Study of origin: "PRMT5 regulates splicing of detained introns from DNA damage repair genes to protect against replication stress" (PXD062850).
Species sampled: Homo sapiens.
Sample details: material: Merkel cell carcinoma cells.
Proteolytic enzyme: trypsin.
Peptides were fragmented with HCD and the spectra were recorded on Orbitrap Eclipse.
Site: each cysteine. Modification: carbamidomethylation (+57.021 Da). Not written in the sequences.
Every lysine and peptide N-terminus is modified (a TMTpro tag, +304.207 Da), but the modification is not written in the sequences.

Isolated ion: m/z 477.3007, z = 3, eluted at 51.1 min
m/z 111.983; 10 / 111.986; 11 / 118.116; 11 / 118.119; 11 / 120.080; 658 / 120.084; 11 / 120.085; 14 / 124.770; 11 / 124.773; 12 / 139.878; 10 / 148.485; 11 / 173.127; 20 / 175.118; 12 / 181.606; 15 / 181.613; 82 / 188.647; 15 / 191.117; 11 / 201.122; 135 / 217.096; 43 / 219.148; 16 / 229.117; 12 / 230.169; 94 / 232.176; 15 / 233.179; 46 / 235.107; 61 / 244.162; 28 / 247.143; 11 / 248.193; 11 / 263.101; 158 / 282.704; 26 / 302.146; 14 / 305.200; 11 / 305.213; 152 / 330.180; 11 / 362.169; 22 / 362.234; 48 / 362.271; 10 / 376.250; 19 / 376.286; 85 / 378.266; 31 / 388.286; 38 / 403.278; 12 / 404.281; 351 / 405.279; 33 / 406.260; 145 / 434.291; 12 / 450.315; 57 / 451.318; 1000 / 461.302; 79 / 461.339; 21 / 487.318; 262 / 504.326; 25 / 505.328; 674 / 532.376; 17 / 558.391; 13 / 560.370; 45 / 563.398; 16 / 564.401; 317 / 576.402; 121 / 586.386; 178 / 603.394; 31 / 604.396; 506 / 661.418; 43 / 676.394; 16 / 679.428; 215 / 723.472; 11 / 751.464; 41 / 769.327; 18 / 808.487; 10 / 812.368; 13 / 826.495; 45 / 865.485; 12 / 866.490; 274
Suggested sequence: VTVFDLK
ID confidence: 95%
Mods: only the fixed ones | Theoretical neutral mass: 1428.8837 Da | Precursor error: -2.4 ppm | Explained intensity: 82% | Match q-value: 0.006 | Source protein: Periodic tryptophan protein 2 homolog (PWP2, Q15269) | Observed mass: 1428.880 Da | Order taken from the database: none
Fragment annotation:
* 120.08 = Imm-F
* 173.13 = int TV-CO
* 201.12 = int TV
* 219.15 = int VF-CO
* 229.12 = int DL
* 235.11 = int FD-CO
* 247.14 = int VF
* 263.10 = int FD
* 282.70 = y(2)^2+
* 305.21 = tag ion
* 362.17 = int VFD
* 376.29 = a(1)
* 404.28 = b(1)
* 434.29 = y(1)-NH3
* 451.32 = y(1)
* 487.32 = b(2)-H2O
* 505.33 = b(2)
* 564.40 = y(2)
* 576.40 = a(3)
* 586.39 = b(3)-H2O
* 604.40 = b(3)
* 661.42 = y(3)-H2O
* 679.43 = y(3)
* 723.47 = a(4)
* 751.46 = b(4)
* 808.49 = y(4)-H2O
* 826.50 = y(4)
* 866.49 = b(5)